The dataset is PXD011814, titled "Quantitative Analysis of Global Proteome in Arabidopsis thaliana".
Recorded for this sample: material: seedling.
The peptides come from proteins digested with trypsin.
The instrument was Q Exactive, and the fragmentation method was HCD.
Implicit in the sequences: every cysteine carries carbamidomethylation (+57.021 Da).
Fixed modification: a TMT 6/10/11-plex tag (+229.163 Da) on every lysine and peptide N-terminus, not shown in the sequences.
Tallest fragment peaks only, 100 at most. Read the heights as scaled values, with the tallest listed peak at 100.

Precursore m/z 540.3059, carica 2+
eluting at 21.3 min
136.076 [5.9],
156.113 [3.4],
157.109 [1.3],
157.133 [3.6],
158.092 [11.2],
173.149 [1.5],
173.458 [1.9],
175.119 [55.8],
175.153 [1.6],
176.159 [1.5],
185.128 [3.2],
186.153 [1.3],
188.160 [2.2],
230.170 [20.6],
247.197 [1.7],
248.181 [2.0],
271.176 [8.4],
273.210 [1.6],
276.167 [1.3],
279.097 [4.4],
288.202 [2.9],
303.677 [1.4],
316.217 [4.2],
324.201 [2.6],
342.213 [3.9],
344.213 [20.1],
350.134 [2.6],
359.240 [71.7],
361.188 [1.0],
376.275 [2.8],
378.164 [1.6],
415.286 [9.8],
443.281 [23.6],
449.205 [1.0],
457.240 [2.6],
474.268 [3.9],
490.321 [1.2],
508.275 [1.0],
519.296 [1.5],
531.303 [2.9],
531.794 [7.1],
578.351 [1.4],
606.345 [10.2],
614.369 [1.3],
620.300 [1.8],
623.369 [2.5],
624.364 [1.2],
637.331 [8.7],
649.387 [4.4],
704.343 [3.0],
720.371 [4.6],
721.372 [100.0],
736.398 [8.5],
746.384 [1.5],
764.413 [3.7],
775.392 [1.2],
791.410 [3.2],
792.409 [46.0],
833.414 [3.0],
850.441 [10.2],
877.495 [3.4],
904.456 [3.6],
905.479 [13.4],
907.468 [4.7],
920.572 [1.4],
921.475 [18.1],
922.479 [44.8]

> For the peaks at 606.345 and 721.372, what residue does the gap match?
The distance between the peaks is 115.027, which fits the residue mass of aspartate (D), 115.027.

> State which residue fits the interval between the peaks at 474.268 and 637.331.
The peaks are 163.063 apart, matching tyrosine (Y) with residue mass 163.063.

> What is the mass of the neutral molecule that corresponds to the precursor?
The expression (m/z − 1.00728) × 2 evaluates to 1078.597 Da.

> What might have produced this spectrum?
NVYDALR
Confidence in the match: firm, 99%

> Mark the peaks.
{"136.076": "immonium Y", "157.109": "y1-H2O", "157.133": "int(AL-CO)", "158.092": "y1-NH3", "175.119": "y1", "185.128": "int(AL)", "230.170": "tag ion", "271.176": "y2-NH3", "279.097": "int(YD)", "288.202": "y2", "316.217": "a1", "342.213": "y3-NH3", "344.213": "b1", "350.134": "int(YDA)", "359.240": "y3", "378.164": "int(VYD)", "415.286": "a2", "443.281": "b2", "449.205": "int(VYDA)", "457.240": "y4-NH3", "474.268": "y4", "531.303": "p-H2O 2+", "531.794": "p-NH3 2+", "578.351": "a3", "606.345": "b3", "620.300": "y5-NH3", "637.331": "y5", "704.343": "b4-NH3", "721.372": "b4", "736.398": "y6", "764.413": "a5", "792.409": "b5"}

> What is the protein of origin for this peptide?
Probable glucan endo-1,3-beta-glucosidase At4g16260 (At4g16260, Q8VZJ2), residues 132 to 138; number of other genes with the same peptide: 5.

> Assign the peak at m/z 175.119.
Identity of m/z 175.119: y1 - the last residue (R), charge 1+.

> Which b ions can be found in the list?
b1, b2, b3, b4 and b5.